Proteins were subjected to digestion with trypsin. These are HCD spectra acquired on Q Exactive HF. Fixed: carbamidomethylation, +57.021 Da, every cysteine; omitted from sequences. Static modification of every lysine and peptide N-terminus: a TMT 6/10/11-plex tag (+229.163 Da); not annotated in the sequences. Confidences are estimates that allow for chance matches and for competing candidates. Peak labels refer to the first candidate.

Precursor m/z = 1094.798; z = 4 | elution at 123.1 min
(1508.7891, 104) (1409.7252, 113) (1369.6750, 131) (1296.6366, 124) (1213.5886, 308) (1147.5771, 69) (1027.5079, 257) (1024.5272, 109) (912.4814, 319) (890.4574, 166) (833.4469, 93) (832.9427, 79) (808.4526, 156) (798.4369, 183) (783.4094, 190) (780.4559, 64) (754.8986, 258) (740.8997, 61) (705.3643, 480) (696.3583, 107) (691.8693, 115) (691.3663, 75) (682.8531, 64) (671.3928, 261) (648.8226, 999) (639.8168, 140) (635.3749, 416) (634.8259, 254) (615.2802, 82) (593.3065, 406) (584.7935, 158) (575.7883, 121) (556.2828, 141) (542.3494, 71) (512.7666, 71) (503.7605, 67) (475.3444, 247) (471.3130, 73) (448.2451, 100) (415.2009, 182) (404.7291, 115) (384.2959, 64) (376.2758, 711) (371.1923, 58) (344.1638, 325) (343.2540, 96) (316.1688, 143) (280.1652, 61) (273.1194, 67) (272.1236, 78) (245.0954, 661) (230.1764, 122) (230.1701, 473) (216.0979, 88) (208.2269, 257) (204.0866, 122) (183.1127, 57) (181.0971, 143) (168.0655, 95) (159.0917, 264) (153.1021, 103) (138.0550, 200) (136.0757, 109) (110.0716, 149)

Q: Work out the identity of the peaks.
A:
110.07  immonium H
136.08  immonium Y
159.09  immonium W
216.10  int. NT
230.17  whole tag
245.10  int. PM[+15.9949]
272.12  int. GVD
273.12  int. SGQ
343.25  b1
344.16  int. PM[+15.9949]V
371.19  int. VGVD
376.28  y1
404.73  b5 2+
415.20  int. PM[+15.9949]VA
448.25  b6 2+
471.31  b2
475.34  y2
503.76  b7-H2O 2+
512.77  b7 2+
542.35  b3
556.28  b8 2+
575.79  b9-H2O 2+
584.79  b9 2+
615.28  int. PM[+15.9949]VAAE
635.37  y3
639.82  b10-H2O 2+
648.82  b10 2+
671.39  b4
696.36  b11-H2O 2+
705.36  b11 2+
754.90  b12 2+
780.46  a5
783.41  b13 2+
798.44  y4
808.45  b5
832.94  b14 2+
833.45  b14 2+ 13C
890.46  b15 2+
912.48  y5
1024.53  b7
1027.51  y6
1147.58  b20 2+
1213.59  y7
1296.64  b10
1369.68  y9
1409.73  b11
1508.79  b12

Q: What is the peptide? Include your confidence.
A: IQAEHSESGQLVGVDLNTGEPM[+15.9949]VAAEVGVWDNYCVK
Posterior probability: 99%
Next best: none found